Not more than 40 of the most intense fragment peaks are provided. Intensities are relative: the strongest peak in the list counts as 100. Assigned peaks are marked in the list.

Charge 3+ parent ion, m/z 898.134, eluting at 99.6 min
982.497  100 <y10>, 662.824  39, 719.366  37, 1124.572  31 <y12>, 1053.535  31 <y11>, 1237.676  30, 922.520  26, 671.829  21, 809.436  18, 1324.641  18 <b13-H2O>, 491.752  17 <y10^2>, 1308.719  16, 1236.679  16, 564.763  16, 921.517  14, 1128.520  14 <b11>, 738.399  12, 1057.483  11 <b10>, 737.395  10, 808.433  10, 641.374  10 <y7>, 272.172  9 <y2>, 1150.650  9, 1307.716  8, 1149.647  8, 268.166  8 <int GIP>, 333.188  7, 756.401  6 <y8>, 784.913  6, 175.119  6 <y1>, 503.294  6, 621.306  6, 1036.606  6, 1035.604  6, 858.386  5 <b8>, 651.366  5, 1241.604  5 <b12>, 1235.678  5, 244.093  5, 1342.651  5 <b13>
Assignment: LGAEEQTEAQALTLLAAPEDAGAGIPR
Match probability: 99%
Not ruled out: none found
Monoisotopic mass: 2691.3715 Da | Cleavages seen: 12 of 26 | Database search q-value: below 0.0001 | Observed mass: 2691.380 Da | Order not shown by the fragments: L1-E8, A9-Q10, P18-E19, A21-I25
Probably mixed in: GDADQASNILASFGLSAR (2+, m/z 896.95): 244.093: b3, 333.188: y3, 503.294: y5, 737.395: y7, 808.433: y8, 921.517: y9, 1235.678: y12

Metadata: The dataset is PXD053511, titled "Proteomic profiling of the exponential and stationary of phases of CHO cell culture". The sample under study is from Cricetulus griseus. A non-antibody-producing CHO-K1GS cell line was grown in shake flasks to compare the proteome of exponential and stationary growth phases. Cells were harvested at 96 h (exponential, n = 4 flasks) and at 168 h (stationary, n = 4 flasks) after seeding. Cells treated briefly with cycloheximide, pelleted, RIPA lysis with sonication, semi-automated SP3 tryptic digestion; nano-LC C18 (50 cm PepMap) 140 min gradient, Orbitrap Eclipse positive-mode DDA with HCD, Orbitrap MS2. Conditions of this sample: strain: CHO-K1GS (non-antibody producing); material: cell pellet; medium: CD FortiCHO with 4 mM L-glutamine; treatment: cycloheximide before harvest; dose: 100 µg/ml for 5 min; time: 96 h (exponential phase). Digestion protease: trypsin. Instrument: Orbitrap Eclipse (fragmentation by HCD).